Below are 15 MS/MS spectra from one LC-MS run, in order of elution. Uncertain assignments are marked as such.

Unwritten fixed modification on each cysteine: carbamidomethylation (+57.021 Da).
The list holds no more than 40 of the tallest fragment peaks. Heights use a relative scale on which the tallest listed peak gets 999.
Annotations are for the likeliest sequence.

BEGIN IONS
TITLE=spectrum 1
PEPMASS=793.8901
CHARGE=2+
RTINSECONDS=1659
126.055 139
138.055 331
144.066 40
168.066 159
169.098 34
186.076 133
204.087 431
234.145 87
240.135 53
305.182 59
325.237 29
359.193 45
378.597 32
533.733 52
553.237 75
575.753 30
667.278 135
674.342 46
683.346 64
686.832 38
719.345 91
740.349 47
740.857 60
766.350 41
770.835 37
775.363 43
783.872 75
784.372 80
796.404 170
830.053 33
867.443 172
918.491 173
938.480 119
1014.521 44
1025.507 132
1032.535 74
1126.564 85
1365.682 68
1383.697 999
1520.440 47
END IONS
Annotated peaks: 234.145 [y2]; 305.182 [y3]; 918.491 [y9]; 1032.535 [y10]; 553.237 [b5]; 667.278 [b6]; 533.733 [b10(2+)]; 359.193 [y7-NH3(2+)]; 1014.521 [y10-H2O]; 784.372 [parent-NH3(2+)]
Top candidate: VNSDHNPSNTTLASK as its M+2 isotope 0.80

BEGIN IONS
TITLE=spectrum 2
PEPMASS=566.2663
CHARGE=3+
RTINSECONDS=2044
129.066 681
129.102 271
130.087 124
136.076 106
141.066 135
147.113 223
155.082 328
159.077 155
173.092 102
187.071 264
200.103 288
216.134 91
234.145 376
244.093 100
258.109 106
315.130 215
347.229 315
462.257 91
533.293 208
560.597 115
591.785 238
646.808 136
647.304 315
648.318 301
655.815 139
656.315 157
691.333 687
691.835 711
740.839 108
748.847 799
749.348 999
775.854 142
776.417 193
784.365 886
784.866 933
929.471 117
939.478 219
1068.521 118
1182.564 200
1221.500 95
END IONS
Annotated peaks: 147.113 [y1]; 234.145 [y2]; 347.229 [y3]; 462.257 [y4]; 533.293 [y5]; 648.318 [y6]; 776.417 [y7]; 939.478 [y8]; 1068.521 [y9]; 1182.564 [y10]; 591.785 [y10(2+)]; 655.815 [y11(2+)]; 691.333 [y12(2+)]; 748.847 [y13(2+)]; 784.365 [y14(2+)]; 129.066 [b2]; 200.103 [b3]; 315.130 [b4]; 129.102 [y1-H2O]; 130.087 [y1-NH3]; 216.134 [y2-H2O]; 646.808 [y11-H2O(2+)]; 647.304 [y11-NH3(2+)]; 775.854 [y14-NH3(2+)]; 159.077 [internal-AD-CO]; 187.071 [internal-AD]; 244.093 [internal-NE]; 258.109 [internal-AAD]; 136.076 [Y immonium]; 656.315 [y11(2+) 13C]; 691.835 [y12(2+) 13C]; 749.348 [y13(2+) 13C]; 784.866 [y14(2+) 13C]
Top candidate: GAADAQNEYKDADLSK as its M+1 isotope 0.99
Modifications: none | Monoisotopic mass: 1694.7748 Da

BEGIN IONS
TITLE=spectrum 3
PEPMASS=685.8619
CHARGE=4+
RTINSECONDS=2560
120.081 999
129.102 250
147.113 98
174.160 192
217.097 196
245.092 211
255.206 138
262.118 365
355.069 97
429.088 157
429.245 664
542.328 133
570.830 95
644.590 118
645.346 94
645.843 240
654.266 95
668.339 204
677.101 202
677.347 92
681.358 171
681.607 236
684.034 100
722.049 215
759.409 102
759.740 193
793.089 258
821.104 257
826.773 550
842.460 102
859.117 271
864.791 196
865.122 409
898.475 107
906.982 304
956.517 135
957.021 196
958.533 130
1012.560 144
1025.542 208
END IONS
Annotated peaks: 147.113 [y1]; 429.245 [y4]; 542.328 [y5]; 1012.560 [y9]; 570.830 [y10(2+)]; 842.460 [y15(2+)]; 906.982 [y16(2+)]; 956.517 [y17(2+)]; 759.409 [y20(3+)]; 793.089 [y21(3+)]; 826.773 [y22(3+)]; 864.791 [y23(3+)]; 262.118 [b2]; 129.102 [y1-H2O]; 898.475 [y16-NH3(2+)]; 245.092 [b2-NH3]; 681.358 [parent-NH3(4+)]; 120.081 [F immonium]; 681.607 [parent-NH3(4+) 13C]; 759.740 [y20(3+) 13C]; 865.122 [y23(3+) 13C]; 957.021 [y17(2+) 13C]
Top candidate: FNTTINHVETTNNIKGHYILPGQK as its M+1 isotope 0.98
Modifications: none | Monoisotopic mass: 2738.4140 Da

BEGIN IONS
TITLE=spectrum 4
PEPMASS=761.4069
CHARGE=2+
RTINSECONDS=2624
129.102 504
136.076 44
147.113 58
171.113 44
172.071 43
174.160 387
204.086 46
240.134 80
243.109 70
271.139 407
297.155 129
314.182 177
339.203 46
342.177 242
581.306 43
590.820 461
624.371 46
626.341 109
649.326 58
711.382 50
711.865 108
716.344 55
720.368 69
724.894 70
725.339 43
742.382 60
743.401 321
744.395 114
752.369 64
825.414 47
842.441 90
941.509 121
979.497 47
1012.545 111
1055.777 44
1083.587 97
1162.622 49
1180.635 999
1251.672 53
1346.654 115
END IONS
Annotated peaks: 147.113 [y1]; 624.371 [y5]; 842.441 [y6]; 941.509 [y7]; 1012.545 [y8]; 1083.587 [y9]; 1180.635 [y10]; 590.820 [y10(2+)]; 1251.672 [y11]; 626.341 [y11(2+)]; 711.865 [y13(2+)]; 271.139 [b3]; 342.177 [b4]; 581.306 [b7]; 825.414 [y6-NH3]; 1162.622 [y10-H2O]; 129.102 [a2]; 314.182 [a4]; 171.113 [internal-AV]; 172.071 [internal-GN]; 240.134 [internal-APA]; 243.109 [internal-GNA]; 339.203 [internal-PAAV]
Top candidate: VGNAPAAVW[Dioxidation]TFTKK 0.90
Modifications: dioxidation on W9 | Monoisotopic mass: 1520.7987 Da

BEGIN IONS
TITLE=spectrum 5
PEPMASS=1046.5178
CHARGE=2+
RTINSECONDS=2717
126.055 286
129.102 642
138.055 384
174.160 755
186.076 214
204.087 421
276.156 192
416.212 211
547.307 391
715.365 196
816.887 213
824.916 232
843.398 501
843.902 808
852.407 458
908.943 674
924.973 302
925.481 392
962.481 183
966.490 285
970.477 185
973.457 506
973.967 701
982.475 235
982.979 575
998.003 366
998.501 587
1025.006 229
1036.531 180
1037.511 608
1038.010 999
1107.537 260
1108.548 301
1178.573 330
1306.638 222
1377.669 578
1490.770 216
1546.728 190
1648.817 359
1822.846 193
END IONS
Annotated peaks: nothing assigned
Top candidate: none found

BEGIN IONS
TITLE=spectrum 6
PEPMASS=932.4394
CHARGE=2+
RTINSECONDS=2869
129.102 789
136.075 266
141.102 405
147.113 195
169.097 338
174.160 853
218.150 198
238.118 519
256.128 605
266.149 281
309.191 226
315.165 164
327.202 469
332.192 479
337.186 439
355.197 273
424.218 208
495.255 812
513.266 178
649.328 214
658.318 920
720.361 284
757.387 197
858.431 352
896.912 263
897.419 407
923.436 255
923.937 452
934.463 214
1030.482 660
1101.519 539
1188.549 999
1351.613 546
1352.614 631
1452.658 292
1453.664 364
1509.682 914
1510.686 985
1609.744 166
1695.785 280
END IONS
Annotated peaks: 147.113 [y1]; 218.150 [y2]; 332.192 [y3]; 495.255 [y4]; 658.318 [y5]; 757.387 [y6]; 858.431 [y7]; 1030.482 [y9]; 1101.519 [y10]; 1188.549 [y11]; 1351.613 [y12]; 1452.658 [y13]; 1509.682 [y14]; 1695.785 [y16]; 169.097 [b2]; 256.128 [b3]; 355.197 [b4]; 513.266 [b6]; 129.102 [y1-H2O]; 315.165 [y3-NH3]; 238.118 [b3-H2O]; 337.186 [b4-H2O]; 141.102 [a2]; 327.202 [a4]; 923.436 [parent-H2O(2+)]; 136.075 [Y immonium]; 923.937 [parent-H2O(2+) 13C]; 1352.614 [y12 13C]; 1453.664 [y13 13C]; 1510.686 [y14 13C]
Top candidate: APSVGTYSAGDTVYYNAK 0.99
Modifications: none | Monoisotopic mass: 1862.8687 Da | Termini: one end was not made by the enzyme

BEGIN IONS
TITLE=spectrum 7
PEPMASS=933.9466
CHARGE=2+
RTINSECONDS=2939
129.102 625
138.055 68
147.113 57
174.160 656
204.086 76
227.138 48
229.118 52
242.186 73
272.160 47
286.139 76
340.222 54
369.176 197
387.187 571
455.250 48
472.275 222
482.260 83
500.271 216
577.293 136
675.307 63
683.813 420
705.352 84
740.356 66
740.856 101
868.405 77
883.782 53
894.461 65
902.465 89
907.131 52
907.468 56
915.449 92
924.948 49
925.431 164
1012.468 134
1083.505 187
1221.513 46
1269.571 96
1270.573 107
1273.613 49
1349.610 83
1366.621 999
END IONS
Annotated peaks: 147.113 [y1]; 577.293 [y6]; 705.352 [y7]; 925.431 [y9]; 1012.468 [y10]; 1083.505 [y11]; 1269.571 [y13]; 1366.621 [y14]; 683.813 [y14(2+)]; 740.356 [y15(2+)]; 272.160 [b3]; 387.187 [b4]; 500.271 [b5]; 129.102 [y1-H2O]; 675.307 [y14-NH3(2+)]; 369.176 [b4-H2O]; 482.260 [b5-H2O]; 472.275 [a5]; 229.118 [internal-ID]; 286.139 [internal-GID]; 740.856 [y15(2+) 13C]; 1270.573 [y13 13C]
Top candidate: TGIDLPGEASGYQGSSAQK as its M+1 isotope 0.99
Modifications: none | Monoisotopic mass: 1864.8803 Da

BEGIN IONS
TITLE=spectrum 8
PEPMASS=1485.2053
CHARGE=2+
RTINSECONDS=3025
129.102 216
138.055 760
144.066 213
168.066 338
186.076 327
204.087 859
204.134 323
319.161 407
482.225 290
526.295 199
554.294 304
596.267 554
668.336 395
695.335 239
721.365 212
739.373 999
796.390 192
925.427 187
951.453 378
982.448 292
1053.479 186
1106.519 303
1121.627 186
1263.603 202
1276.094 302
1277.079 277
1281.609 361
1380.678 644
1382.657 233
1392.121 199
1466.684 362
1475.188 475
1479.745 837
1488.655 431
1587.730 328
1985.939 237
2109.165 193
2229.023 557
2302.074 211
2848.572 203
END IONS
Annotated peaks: 204.134 [y2]; 319.161 [y3]; 482.225 [y4]; 596.267 [y5]; 695.335 [y6]; 796.390 [y7]; 925.427 [y8]; 982.448 [y9]; 1053.479 [y10]; 1488.655 [y14]; 1587.730 [y15]; 2229.023 [y22]; 1276.094 [y25(2+)]; 554.294 [b5]; 668.336 [b6]; 739.373 [b7]; 951.453 [b9]; 1281.609 [b13]; 1380.678 [b14]; 1479.745 [b15]; 129.102 [y1-H2O]; 721.365 [b7-H2O]; 1106.519 [b11-NH3]; 1263.603 [b13-H2O]; 526.295 [a5]; 1475.188 [parent-H2O(2+)]
Top candidate: TTTIHNAPDATSAVVGTYNAGETVNYN[Deamidated]GK as its M+2 isotope 0.90
Modifications: deamidation on N27 | Monoisotopic mass: 2966.3894 Da

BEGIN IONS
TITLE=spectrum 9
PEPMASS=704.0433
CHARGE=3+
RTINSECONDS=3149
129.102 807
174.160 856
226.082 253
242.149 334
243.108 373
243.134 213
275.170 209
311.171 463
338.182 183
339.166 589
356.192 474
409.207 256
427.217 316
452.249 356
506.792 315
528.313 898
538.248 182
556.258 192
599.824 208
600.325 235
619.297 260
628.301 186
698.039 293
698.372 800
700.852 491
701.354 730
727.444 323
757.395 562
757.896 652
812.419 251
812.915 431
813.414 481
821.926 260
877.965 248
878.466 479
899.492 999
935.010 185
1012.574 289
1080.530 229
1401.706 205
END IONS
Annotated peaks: 275.170 [y3]; 528.313 [y6]; 727.444 [y8]; 899.492 [y10]; 1012.574 [y11]; 506.792 [y11(2+)]; 599.824 [y13(2+)]; 700.852 [y15(2+)]; 757.395 [y16(2+)]; 877.965 [y18(2+)]; 243.108 [b2]; 356.192 [b3]; 129.102 [y1-H2O]; 812.419 [y17-H2O(2+)]; 812.915 [y17-NH3(2+)]; 226.082 [b2-NH3]; 338.182 [b3-H2O]; 339.166 [b3-NH3]; 452.249 [b4-NH3]; 1080.530 [b10-H2O]; 698.039 [parent-H2O(3+)]; 698.372 [parent-NH3(3+)]; 242.149 [internal-LQ]; 243.134 [internal-EI]; 600.325 [y13(2+) 13C]; 701.354 [y15(2+) 13C]; 757.896 [y16(2+) 13C]; 813.414 [y17-NH3(2+) 13C]; 878.466 [y18(2+) 13C]
Top candidate: QNILQISN[Deamidated]GEIGDAKPGVAGK 0.95
Modifications: deamidation on N8 | Monoisotopic mass: 2109.1066 Da

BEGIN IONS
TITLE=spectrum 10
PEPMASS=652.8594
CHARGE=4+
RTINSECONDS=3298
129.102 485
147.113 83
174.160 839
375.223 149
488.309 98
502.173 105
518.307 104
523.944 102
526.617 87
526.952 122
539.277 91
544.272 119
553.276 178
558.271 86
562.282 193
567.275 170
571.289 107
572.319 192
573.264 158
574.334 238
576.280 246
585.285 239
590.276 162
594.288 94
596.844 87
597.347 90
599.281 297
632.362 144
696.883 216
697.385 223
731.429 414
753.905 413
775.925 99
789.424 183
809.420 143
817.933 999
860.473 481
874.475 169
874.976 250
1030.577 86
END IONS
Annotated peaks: 147.113 [y1]; 375.223 [y3]; 488.309 [y4]; 731.429 [y7]; 860.473 [y8]; 1030.577 [y10]; 596.844 [b10(2+)]; 632.362 [b11(2+)]; 696.883 [b12(2+)]; 753.905 [b13(2+)]; 789.424 [b14(2+)]; 526.617 [b14(3+)]; 817.933 [b15(2+)]; 874.475 [b16(2+)]; 129.102 [y1-H2O]; 809.420 [b15-NH3(2+)]; 526.952 [b14(3+) 13C]; 597.347 [b10(2+) 13C]; 697.385 [b12(2+) 13C]; 874.976 [b16(2+) 13C]
Top candidate: RALEEPVRQIAENAGLEGSVIVEK as its M+1 isotope 0.90
Modifications: none | Monoisotopic mass: 2606.4028 Da

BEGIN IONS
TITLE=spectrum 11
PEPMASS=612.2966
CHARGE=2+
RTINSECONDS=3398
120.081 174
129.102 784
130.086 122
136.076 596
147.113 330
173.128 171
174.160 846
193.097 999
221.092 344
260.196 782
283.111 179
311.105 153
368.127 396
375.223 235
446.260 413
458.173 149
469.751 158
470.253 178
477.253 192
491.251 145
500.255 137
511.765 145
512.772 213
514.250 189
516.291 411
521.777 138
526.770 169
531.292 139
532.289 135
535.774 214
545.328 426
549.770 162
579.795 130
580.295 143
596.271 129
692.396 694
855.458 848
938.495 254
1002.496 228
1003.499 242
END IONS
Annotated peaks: 147.113 [y1]; 260.196 [y2]; 375.223 [y3]; 446.260 [y4]; 545.328 [y5]; 692.396 [y6]; 855.458 [y7]; 1002.496 [y8]; 221.092 [b2]; 368.127 [b3]; 129.102 [y1-H2O]; 130.086 [y1-NH3]; 938.495 [y8-CH4SO]; 193.097 [a2]; 579.795 [parent-CH4SO(2+)]; 283.111 [internal-YM[Oxidation]-CO]; 311.105 [internal-YM[Oxidation]]; 458.173 [internal-M[Oxidation]YF]; 120.081 [F immonium]; 136.076 [Y immonium]; 580.295 [parent-CH4SO(2+) 13C]; 1003.499 [y8 13C]
Top candidate: GYM[Oxidation]YFVADLK as its M+1 isotope 0.99
Modifications: oxidation on M3 | Monoisotopic mass: 1221.5740 Da

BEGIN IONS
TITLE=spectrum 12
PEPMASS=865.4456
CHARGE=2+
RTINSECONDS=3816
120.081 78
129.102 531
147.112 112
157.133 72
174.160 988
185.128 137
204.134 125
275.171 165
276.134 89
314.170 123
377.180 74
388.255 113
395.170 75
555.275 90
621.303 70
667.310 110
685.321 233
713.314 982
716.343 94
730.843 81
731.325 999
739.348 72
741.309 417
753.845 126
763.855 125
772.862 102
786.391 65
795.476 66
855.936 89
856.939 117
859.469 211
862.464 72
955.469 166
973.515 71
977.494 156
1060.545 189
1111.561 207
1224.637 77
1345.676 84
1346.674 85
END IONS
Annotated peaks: 147.112 [y1]; 204.134 [y2]; 555.275 [y5]; 955.469 [y9]; 1111.561 [y11]; 1224.637 [y12]; 377.180 [b3]; 129.102 [y1-H2O]; 855.936 [parent-H2O(2+)]; 120.081 [F immonium]
Top candidate: QTFQLGVSVVDSYTGK as its M+1 isotope 0.90
Modifications: none | Monoisotopic mass: 1727.8730 Da

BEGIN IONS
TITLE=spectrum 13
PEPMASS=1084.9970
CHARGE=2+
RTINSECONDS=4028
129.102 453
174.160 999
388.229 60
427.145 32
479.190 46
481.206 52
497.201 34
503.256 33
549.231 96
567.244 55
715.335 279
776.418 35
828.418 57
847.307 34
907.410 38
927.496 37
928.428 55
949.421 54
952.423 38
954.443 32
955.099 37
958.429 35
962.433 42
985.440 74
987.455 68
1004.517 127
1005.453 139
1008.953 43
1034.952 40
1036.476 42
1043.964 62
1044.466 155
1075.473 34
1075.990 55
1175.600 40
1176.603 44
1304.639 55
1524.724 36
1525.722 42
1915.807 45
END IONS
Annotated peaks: 388.229 [y4]; 503.256 [y5]; 715.335 [y7]; 828.418 [y8]; 1175.600 [y11]; 1304.639 [y12]; 1524.724 [y14]; 427.145 [b4-NH3]; 497.201 [b5-H2O]; 847.307 [b8-NH3]; 1176.603 [y11 13C]; 1525.722 [y14 13C]
Top candidate: QEADAEGYETFVIPDDVGGR as its M+1 isotope 0.90
Modifications: none | Monoisotopic mass: 2166.9706 Da

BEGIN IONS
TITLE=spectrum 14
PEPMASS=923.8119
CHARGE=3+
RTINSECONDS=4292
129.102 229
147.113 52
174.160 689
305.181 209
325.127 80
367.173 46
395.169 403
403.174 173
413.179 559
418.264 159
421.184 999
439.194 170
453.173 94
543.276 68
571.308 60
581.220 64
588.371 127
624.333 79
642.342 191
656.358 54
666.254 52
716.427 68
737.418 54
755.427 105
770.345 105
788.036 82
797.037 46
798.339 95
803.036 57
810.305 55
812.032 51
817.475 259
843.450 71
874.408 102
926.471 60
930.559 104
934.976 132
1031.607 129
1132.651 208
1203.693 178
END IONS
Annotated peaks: 147.113 [y1]; 305.181 [y3]; 418.264 [y4]; 588.371 [y6]; 716.427 [y7]; 817.475 [y8]; 930.559 [y9]; 1031.607 [y10]; 1132.651 [y11]; 1203.693 [y12]; 934.976 [y18(2+)]; 571.308 [b6]; 642.342 [b7]; 755.427 [b8]; 624.333 [b7-H2O]; 737.418 [b8-H2O]; 129.102 [a2]; 666.254 [internal-PM[Oxidation]GSNY]
Top candidate: VGETALAIGSPM[Oxidation]GSNYATTLTQGIISAK as its M+2 isotope 0.99
Modifications: oxidation on M12 | Monoisotopic mass: 2766.4110 Da

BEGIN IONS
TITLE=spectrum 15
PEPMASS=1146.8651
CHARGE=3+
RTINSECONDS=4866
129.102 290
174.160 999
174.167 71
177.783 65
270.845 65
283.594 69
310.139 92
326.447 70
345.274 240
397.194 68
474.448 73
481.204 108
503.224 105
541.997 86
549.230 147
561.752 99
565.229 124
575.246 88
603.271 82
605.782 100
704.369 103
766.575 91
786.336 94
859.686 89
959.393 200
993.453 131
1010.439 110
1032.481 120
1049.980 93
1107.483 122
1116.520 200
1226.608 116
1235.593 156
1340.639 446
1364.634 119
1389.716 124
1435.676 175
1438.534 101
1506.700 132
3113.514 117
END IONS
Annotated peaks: 704.369 [y6]; 1235.593 [y11]; 1364.634 [y12]; 1435.676 [y13]; 1506.700 [y14]; 786.336 [b7]; 1226.608 [b11]; 1340.639 [b12]; 129.102 [y1-H2O]; 1116.520 [y10-H2O]; 993.453 [b18-NH3(2+)]
Top candidate: LDFGSHEIDVLNPETYTAAETDSDLSGLWNK as its M+1 isotope 0.70; alternatively LDFGSHEIDVLN[Deamidated]PETYTAAETDSDLSGLWNK 0.20
Either deamidation, or the instrument picked a heavier isotope.

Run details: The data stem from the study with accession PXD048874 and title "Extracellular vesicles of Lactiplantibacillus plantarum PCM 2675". Sample details: organism: Lactiplantibacillus plantarum; strain: PCM 2675; material: extracellular vesicles; medium: MRS agar. Proteolytic enzyme: trypsin. The instrument was Q Exactive HF.